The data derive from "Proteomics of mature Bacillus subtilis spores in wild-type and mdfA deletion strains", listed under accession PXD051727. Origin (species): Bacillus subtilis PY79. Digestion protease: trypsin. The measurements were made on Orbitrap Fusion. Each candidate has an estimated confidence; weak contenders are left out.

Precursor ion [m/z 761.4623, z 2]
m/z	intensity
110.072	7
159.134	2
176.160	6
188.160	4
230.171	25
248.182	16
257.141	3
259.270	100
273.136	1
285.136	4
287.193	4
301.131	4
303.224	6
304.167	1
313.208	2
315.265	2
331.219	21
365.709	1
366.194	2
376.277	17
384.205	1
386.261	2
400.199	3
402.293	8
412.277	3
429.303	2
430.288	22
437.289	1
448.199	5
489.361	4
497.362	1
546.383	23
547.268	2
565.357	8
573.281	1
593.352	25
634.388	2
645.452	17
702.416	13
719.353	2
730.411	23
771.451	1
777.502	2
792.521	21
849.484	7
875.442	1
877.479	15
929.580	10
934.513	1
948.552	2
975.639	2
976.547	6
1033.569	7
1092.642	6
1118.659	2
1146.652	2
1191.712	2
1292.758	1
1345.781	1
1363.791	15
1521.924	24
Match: (+229.16)-TVYHFVGIK(+229.16)
How sure: 99%
Other candidates: none close
Modified residues: a TMT 6/10/11-plex tag on the N-terminus and a TMT 6/10/11-plex tag on K9; Molecular formula: C68[13C]8H118N14[15N]2O16; Calculated monoisotopic mass: 1520.9121 Da; Error: -1.3 ppm; Share of listed intensity explained: 67%; Cleavages seen: 8 of 8; Protein: UDP-N-acetylmuramate--L-alanine ligase (murC, P40778); Organism: Bacillus subtilis
What each peak is:
- 593.352: b3
- 230.171: cleaved tag
- 1521.924: precursor
- 546.383: y3
- 730.411: b4
- 430.288: b2
- 792.521: y5
- 331.219: b1
- 645.452: y4
- 376.277: y1
- 877.479: b5
- 702.416: a4
- 929.580: y6
- 565.357: a3
- 402.293: a2
- 1033.569: b7
- 849.484: a5
- 110.072: immonium H
- 303.224: a1
- 976.547: b6
- 1092.642: y7
- 448.199: int. YHF
- 489.361: y2
- 301.131: int. YH
- 285.136: int. HF
- 412.277: b2-H2O
- 400.199: int. VYH
- 257.141: int. HF-CO
- 1191.712: y8
- 948.552: a6
- 1118.659: a8
- 1146.652: b8
- 547.268: int. VYHF
- 365.709: b4++
- 384.205: int. HFV
- 304.167: int. FVG
- 273.136: int. YH-CO